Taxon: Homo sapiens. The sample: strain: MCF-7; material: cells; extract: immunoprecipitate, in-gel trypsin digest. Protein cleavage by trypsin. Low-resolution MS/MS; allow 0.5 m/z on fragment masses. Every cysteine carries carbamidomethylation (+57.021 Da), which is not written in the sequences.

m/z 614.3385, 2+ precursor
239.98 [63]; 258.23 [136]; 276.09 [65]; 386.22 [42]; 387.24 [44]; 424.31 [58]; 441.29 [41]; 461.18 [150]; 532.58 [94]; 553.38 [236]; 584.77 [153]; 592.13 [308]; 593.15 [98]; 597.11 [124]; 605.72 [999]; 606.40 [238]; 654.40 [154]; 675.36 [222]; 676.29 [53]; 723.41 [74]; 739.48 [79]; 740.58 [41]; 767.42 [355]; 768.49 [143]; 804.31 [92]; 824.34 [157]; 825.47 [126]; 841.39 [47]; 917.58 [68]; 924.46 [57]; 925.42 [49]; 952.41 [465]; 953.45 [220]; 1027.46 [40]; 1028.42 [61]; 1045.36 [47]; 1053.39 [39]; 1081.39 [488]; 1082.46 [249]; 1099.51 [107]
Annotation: y(2)-18 = 258.23; y(2) = 276.09; y(3)-18 = 386.22; y(3)-17 = 387.24; b(3) = 424.31; y(4) = 461.18; b(4) = 553.38; prec-18^2 = 605.72; b(5) = 654.40; y(6) = 675.36; y(6) iso1 = 676.29; a(6) = 739.48; b(6) = 767.42; b(6) iso1 = 768.49; y(7) = 804.31; b(7) = 824.34; y(8) = 917.58; a(8) = 924.46; b(8) = 952.41; b(8) iso1 = 953.45; y(9)-18 = 1027.46; y(9)-17 = 1028.42; y(9) = 1045.36; b(9) = 1081.39; b(9) iso1 = 1082.46
Call: (+26.02)-RQLETLGQEK, 90%
Theoretical neutral mass: 1226.6619 Da
Precursor mass error: +0.4 ppm
Share of listed intensity explained: 75%
Cleavages seen: 9 of 9
Protein match: Keratin, type II cytoskeletal 8 (KRT8, P05787)
Location: 149-158
Protein's organism: Homo sapiens
Neutral mass: 1226.662 Da
Stretches of unproven order: none